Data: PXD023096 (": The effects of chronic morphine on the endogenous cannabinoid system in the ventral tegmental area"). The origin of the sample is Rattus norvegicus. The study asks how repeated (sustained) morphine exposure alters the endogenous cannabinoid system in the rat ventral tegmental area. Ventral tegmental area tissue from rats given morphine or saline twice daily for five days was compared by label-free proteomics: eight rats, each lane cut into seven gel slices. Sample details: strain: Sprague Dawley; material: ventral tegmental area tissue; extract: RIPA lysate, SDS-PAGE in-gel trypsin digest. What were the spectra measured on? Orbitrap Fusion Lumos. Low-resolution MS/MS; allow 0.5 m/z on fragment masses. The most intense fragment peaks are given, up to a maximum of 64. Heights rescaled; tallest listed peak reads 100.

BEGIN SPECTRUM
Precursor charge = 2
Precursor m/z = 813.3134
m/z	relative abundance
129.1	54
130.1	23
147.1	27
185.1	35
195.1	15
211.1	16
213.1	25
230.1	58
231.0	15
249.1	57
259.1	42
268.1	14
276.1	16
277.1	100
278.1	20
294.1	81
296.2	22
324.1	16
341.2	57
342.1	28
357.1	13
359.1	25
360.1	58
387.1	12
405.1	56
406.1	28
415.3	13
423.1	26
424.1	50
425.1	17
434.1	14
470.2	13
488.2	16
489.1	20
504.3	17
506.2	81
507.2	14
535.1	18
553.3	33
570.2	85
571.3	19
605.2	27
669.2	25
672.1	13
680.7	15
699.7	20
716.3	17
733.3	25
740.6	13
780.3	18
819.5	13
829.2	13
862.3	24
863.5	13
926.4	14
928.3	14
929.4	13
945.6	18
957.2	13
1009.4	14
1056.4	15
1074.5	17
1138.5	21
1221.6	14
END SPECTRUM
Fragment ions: 147.1 -> y1 +K, 294.1 -> y2 +M[+15.9949], 423.1 -> y3 +E, 570.2 -> y4 +F, 669.2 -> y5 +V, 926.4 -> y7 +EQ, 277.1 -> b2 +M[+15.9949]E, 424.1 -> b3 +M[+15.9949], 553.3 -> b4 +E, 829.2 -> b6 +M[+15.9949]E, 957.2 -> b7 +Q, 129.1 -> y1-H2O, 276.1 -> y2-H2O, 780.3 -> y6-NH3, 259.1 -> b2-H2O, 535.1 -> b4-H2O, 249.1 -> a2, 672.1 -> a5, 1056.4 -> b8 or y8-NH3, 425.1 -> b3 iso1, 571.3 -> y4 iso1
Top candidate: M[+15.9949]EM[+15.9949]EM[+15.9949]EQVFEM[+15.9949]K, probability 0.99
Elemental formula: C65H104N14O26S4
Precursor error: -0.4 ppm
Explained intensity: 42%
Protein match: Septin-7 (Septin7, Q9WVC0)
Measured neutral mass: 1624.612 Da
Order taken from the database: M1-E2